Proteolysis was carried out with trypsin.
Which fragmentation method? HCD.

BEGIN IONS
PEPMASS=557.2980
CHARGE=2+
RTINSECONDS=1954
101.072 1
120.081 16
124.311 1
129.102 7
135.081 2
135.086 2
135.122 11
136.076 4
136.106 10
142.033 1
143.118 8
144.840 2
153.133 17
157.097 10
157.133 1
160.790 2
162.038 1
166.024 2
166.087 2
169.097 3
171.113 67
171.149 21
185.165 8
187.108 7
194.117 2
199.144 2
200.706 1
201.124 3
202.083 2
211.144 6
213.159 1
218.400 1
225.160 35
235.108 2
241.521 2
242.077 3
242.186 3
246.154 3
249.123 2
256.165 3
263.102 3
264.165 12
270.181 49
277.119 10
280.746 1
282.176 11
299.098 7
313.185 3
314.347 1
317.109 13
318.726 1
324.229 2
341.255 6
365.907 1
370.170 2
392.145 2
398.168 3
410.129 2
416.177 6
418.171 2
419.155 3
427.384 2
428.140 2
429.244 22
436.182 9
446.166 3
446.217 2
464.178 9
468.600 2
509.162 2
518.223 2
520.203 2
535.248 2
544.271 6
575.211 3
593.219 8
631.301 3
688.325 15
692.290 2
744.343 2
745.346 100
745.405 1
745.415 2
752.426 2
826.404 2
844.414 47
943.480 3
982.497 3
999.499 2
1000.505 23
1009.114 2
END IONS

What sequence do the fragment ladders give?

For precursor m/z 557.2980 and charge 2+: neutral mass 1112.581 Da.

y series (read from the C-terminus; start 19.018, water plus a proton):
y1 153.133: +134.115 = K(+6.02)
y2 282.176: +129.043 = E
y3 429.244: +147.068 = F
y4 544.271: +115.027 = D
y5 631.301: +87.030 = S
y6 688.325: +57.024 = G
y7 745.346: +57.021 = G
y8 844.414: +99.068 = V
y9 943.480: +99.066 = V
y10 1000.505: +57.025 = G
How far from the last y ion to MH+? 113.08 = L/I

From a start of one proton (1.007), the b ions read from the N-terminal end:
b2 171.113: +170.106 = a gap that could be A + V, or G + L/I
b3 270.181: +99.068 = V

Match = IGVVGGSDFEK[+6.0201], mass (calc.) = 1112.581 Da. Telling L from I takes more than these masses.

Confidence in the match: near certain
Marked peaks: imm F (120.081); int. GV-CO (129.102); y1-H2O (135.122); y1-NH3 (136.106); a2 (143.118); y1 (153.133); int. GV (157.097); b2 (171.113); int. VV-CO (171.149); int. VV (199.144); int. GGS (202.083); int. DF-CO (235.108); a3 (242.186); int. FE-CO (249.123); int. GVV (256.165); int. DF (263.102); y2-H2O (264.165); b3 (270.181); int. FE (277.119); y2 (282.176); int. GVVG (313.185); int. GGSD (317.109); int. DFE (392.145); y3 (429.244); y4 (544.271); y5 (631.301); y6 (688.325); y7 (745.346); y8-H2O (826.404); y8 (844.414); y9 (943.480); y10-H2O (982.497); y10 (1000.505)